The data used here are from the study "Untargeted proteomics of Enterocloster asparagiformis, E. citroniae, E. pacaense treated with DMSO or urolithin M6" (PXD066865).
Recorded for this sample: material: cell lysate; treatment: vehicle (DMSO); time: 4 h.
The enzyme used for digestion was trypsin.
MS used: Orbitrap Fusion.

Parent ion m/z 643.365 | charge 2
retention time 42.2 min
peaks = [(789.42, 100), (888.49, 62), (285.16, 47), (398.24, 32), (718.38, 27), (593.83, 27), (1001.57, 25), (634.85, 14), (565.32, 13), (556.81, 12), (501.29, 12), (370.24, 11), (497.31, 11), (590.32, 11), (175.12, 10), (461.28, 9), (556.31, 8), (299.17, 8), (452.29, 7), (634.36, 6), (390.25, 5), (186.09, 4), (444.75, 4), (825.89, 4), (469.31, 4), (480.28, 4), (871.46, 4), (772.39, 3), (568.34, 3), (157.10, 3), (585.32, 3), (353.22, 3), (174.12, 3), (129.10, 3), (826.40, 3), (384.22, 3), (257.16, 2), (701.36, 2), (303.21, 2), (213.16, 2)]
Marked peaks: {"y(1) +R": 175.12, "y(2) +K": 303.21, "y(3) +S": 390.25, "y(4) +A": 461.28, "y(5) +E": 590.32, "y(6) +Q": 718.38, "y(7) +A": 789.42, "y(8) +V": 888.49, "y(8)++": 444.75, "y(9) +L": 1001.57, "y(9)++": 501.29, "y(10)++ +Q": 565.32, "y(11)++ +G": 593.83, "b(2) +VG": 157.10, "b(3) +Q": 285.16, "b(4) +L": 398.24, "b(5) +V": 497.31, "b(6) +A": 568.34, "b(11)++": 556.31, "y(6)-NH3": 701.36, "y(7)-NH3": 772.39, "y(8)-NH3": 871.46, "y(10)-NH3++": 556.81, "y(11)-NH3++": 585.32, "b(5)-NH3": 480.28, "a(2)": 129.10, "a(3)": 257.16, "a(4)": 370.24, "a(5)": 469.31, "prec-H2O++": 634.36, "prec-NH3++": 634.85, "internal-GQ": 186.09, "internal-LV": 213.16, "internal-GQL": 299.17}
Best hit: VGQLVAQEASKR, very high
Molecular formula: C54H96N18O18
Calculated monoisotopic mass: 1284.7150 Da
Cleavages seen: 11 of 11
Precursor neutral mass: 1284.715 Da